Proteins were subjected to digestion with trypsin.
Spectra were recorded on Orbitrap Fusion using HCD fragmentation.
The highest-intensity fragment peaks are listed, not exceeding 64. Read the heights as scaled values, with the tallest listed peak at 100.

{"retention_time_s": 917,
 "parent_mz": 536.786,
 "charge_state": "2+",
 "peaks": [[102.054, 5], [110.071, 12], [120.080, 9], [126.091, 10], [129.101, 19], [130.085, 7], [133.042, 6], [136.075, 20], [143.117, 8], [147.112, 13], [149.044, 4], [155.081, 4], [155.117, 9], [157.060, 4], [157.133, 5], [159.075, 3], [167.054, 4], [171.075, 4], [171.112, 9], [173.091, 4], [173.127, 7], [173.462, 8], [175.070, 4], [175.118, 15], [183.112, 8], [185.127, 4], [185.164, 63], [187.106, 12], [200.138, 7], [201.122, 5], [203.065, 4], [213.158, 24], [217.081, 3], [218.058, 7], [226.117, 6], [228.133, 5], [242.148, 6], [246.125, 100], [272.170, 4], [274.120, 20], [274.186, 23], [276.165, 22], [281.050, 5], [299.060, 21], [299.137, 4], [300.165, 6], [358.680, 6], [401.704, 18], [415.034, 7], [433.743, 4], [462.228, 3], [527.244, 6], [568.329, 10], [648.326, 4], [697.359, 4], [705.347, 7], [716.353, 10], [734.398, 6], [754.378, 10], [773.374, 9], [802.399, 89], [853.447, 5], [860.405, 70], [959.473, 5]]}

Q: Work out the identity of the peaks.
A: 860.405 [y8]; 185.164 [a2]; 213.158 [b2]; 274.186 [y2]; 175.118 [y1]; 716.353 [y6]; 773.374 [y7]; 358.680 [y6++]; 959.473 [y9]; 102.054 [immonium E]

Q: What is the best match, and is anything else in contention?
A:
#1 IVSGPETDVR - 0.99

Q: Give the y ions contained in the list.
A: y1, y2, y6, y7, y8 and y9.

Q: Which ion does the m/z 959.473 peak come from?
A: The peak at m/z 959.473 comes from y9, that is, the last 9 residues (VSGPETDVR), charge 1+.

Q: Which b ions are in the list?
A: b2.